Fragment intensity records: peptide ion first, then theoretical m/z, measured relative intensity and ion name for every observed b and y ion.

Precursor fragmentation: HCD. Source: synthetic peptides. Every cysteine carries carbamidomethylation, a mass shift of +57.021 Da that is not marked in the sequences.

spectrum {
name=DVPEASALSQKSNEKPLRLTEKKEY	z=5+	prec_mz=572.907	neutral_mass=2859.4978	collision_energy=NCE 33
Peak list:
182.081=40% "y1"
215.103=70% "b2"
311.124=9% "y2"
426.247=19% "y10^3"
439.219=27% "y3"
468.945=2% "y11^3"
511.959=1% "y12^3"
533.798=1% "y8^2"
549.974=2% "y13^3"
563.791=3% "b11^2"
567.314=11% "y4"
578.984=16% "y14^3"
590.340=7% "y9^2"
621.683=25% "y15^3"
638.867=100% "y10^2"
664.369=8% "y16^3"
688.708=7% "b19^3"
693.380=65% "y17^3"
702.914=16% "y11^2"
731.074=16% "y18^3"
754.753=16% "y19^3"
767.435=4% "y12^2"
783.764=29% "y20^3"
807.443=48% "y21^3"
808.103=36% "b22^3"
824.457=9% "y13^2"
850.457=22% "y22^3"
850.801=29% "b23^3"
867.973=29% "y14^2"
932.020=16% "y15^2"
996.050=3% "y16^2"
1039.566=13% "y17^2"
1096.108=3% "y18^2"
}

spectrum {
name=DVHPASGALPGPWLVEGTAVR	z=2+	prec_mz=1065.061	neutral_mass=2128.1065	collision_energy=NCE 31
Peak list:
175.119=10% "y1"
352.162=96% "b3"
503.294=16% "y5"
520.251=8% "b5"
607.283=6% "b6"
632.336=3% "y6"
641.351=5% "y12^2"
664.305=7% "b7"
731.405=5% "y7"
735.342=22% "b8"
844.489=3% "y8"
848.426=24% "b9"
889.483=14% "y18^2"
958.013=10% "y19^2"
1127.621=5% "y10"
1184.642=4% "y11"
1281.695=100% "y12"
1394.779=13% "y13"
1465.816=4% "y14"
1522.838=14% "y15"
1609.870=12% "y16"
1680.907=9% "y17"
1777.960=57% "y18"
}

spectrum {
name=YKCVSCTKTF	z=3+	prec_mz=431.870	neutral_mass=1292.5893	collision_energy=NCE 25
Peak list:
166.086=95% "y1"
248.642=4% "y4^2"
267.134=23% "y2"
276.136=5% "b4^2"
292.166=18% "b2"
319.652=34% "b5^2"
328.657=19% "y5^2"
372.173=24% "y6^2"
395.229=31% "y3"
452.196=27% "b3"
496.277=84% "y4"
551.265=32% "b4"
564.762=22% "b9^2"
565.770=93% "y9^2"
638.297=25% "b5"
656.307=100% "y5"
743.339=49% "y6"
}

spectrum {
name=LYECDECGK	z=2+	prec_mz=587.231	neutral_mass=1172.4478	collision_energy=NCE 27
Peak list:
147.113=1% "y1"
204.134=4% "y2"
277.155=31% "b2"
364.165=9% "y3"
384.636=1% "y6^2"
406.197=5% "b3"
449.157=5% "y7^2"
493.208=6% "y4"
530.689=18% "y8^2"
566.228=1% "b4"
608.234=11% "y5"
681.255=1% "b5"
768.265=39% "y6"
810.297=1% "b6"
897.308=100% "y7"
970.328=1% "b7"
1027.350=1% "b8"
1060.371=26% "y8"
}

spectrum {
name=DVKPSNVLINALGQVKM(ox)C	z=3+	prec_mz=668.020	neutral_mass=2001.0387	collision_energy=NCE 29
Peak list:
179.048=18% "y1"
215.103=4% "b2"
321.166=1% "b6^2"
326.084=19% "y2"
341.157=2% "y5^2"
343.198=4% "b3"
369.667=2% "y6^2"
370.701=15% "b7^2"
426.209=8% "y7^2"
427.243=29% "b8^2"
440.250=1% "b4"
454.179=39% "y3"
461.728=1% "y8^2"
483.785=20% "b9^2"
540.806=15% "b10^2"
553.247=23% "y4"
575.291=2% "y10^2"
576.325=53% "b11^2"
632.867=2% "b12^2"
641.325=17% "b6"
661.377=2% "b13^2"
681.306=10% "y5"
725.407=2% "b14^2"
738.327=100% "y6"
740.394=51% "b7"
774.941=2% "b15^2"
830.431=1% "y15^2"
851.411=35% "y7"
853.478=53% "b8"
894.479=1% "y16^2"
912.506=4% "b17^2"
922.448=13% "y8"
966.562=14% "b9"
1036.491=25% "y9"
1080.605=6% "b10"
1149.575=6% "y10"
1151.642=18% "b11"
1264.726=2% "b12"
1321.747=1% "b13"
1449.806=1% "b14"
}

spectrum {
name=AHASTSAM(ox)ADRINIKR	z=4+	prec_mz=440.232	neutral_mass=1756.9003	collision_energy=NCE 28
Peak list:
175.119=10% "y1"
208.653=1% "y3^2"
209.103=35% "b2"
265.674=1% "y4^2"
267.180=2% "y6^3"
278.130=2% "b6^2"
280.140=10% "b3"
303.214=3% "y2"
313.648=2% "b7^2"
329.202=2% "y8^3"
367.172=4% "b4"
378.213=16% "y9^3"
387.166=3% "b8^2"
400.267=10% "y6^2"
401.892=16% "y10^3"
416.298=2% "y3"
430.903=4% "y11^3"
457.780=18% "y7^2"
464.586=5% "y12^3"
468.220=6% "b5"
493.299=100% "y8^2"
493.596=4% "y13^3"
517.275=4% "y14^3"
530.341=2% "y4"
555.252=17% "b6"
562.962=1% "y15^3"
566.816=74% "y9^2"
602.335=25% "y10^2"
626.289=15% "b7"
643.425=1% "y5"
645.851=15% "y11^2"
671.812=2% "b13^2"
696.375=9% "y12^2"
739.891=3% "y13^2"
773.325=1% "b8"
}

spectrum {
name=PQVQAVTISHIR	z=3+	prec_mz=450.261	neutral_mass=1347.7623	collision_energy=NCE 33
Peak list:
175.119=20% "y1"
213.135=11% "y3^2"
226.119=41% "b2"
256.651=11% "y4^2"
288.203=9% "y2"
313.193=8% "y5^2"
325.187=23% "b3"
363.716=12% "y6^2"
413.251=4% "y7^2"
425.262=24% "y3"
453.246=25% "b4"
512.294=100% "y4"
524.283=51% "b5"
623.351=13% "b6"
625.378=48% "y5"
724.399=7% "b7"
726.426=86% "y6"
825.494=14% "y7"
896.531=19% "y8"
1024.590=6% "y9"
}

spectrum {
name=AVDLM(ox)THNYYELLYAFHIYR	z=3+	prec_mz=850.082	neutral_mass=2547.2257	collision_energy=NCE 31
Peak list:
171.113=12% "b2"
175.119=15% "y1"
286.140=23% "b3"
294.666=11% "y4^2"
338.182=13% "y2"
368.200=9% "y5^2"
399.224=5% "b4"
403.719=7% "y6^2"
451.266=15% "y3"
485.251=21% "y7^2"
531.240=6% "b9^2"
541.793=8% "y8^2"
546.259=2% "b5"
588.325=32% "y4"
598.335=2% "y9^2"
677.293=19% "b11^2"
733.835=7% "b12^2"
735.394=38% "y5"
790.377=3% "b13^2"
806.431=60% "y6"
898.409=3% "b8"
951.470=2% "y14^2"
969.494=100% "y7"
1061.472=14% "b9"
1082.578=34% "y8"
1189.567=3% "y18^2"
1195.662=11% "y9"
1224.535=5% "b10"
1324.705=7% "y10"
1353.578=18% "b11"
1466.662=7% "b12"
1487.768=3% "y11"
}

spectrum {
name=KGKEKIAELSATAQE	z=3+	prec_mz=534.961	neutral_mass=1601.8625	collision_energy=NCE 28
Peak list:
148.060=82% "y1"
186.124=1% "b2"
276.119=18% "y2"
286.182=1% "b5^2"
314.219=1% "b3"
342.724=1% "b6^2"
347.156=3% "y3"
378.242=1% "b7^2"
442.764=2% "b8^2"
443.261=5% "b4"
448.204=1% "y4"
499.306=6% "b9^2"
542.822=8% "b10^2"
571.356=1% "b5"
578.340=33% "b11^2"
628.864=90% "b12^2"
664.383=100% "b13^2"
684.440=1% "b6"
728.412=51% "b14^2"
755.477=2% "b7"
884.520=1% "b8"
997.604=2% "b9"
1084.636=1% "b10"
1155.673=1% "b11"
1256.721=1% "b12"
1327.758=1% "b13"
}

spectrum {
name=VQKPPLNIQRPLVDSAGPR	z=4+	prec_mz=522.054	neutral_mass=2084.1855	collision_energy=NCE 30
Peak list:
175.119=8% "y1"
227.145=4% "b4^2"
228.134=17% "b2"
329.193=13% "y3"
400.230=7% "y4"
487.262=14% "y5"
533.651=3% "b14^3"
534.301=4% "y10^2"
577.328=100% "y16^3"
598.331=27% "y11^2"
602.289=15% "y6"
620.027=76% "y17^3"
654.873=19% "y12^2"
662.713=10% "y18^3"
692.925=8% "b12^2"
711.894=32% "y13^2"
768.436=4% "y14^2"
816.963=25% "y15^2"
865.489=63% "y16^2"
911.495=6% "y9"
}

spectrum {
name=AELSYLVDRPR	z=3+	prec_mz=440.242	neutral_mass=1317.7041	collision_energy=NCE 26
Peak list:
175.119=1% "y1"
201.087=20% "b2"
214.640=2% "y3^2"
272.172=1% "y2"
314.171=1% "b3"
321.688=1% "y5^2"
378.230=3% "y6^2"
428.273=6% "y3"
459.761=9% "y7^2"
503.277=40% "y8^2"
543.300=1% "y4"
559.819=100% "y9^2"
624.341=14% "y10^2"
642.368=1% "y5"
755.452=1% "y6"
}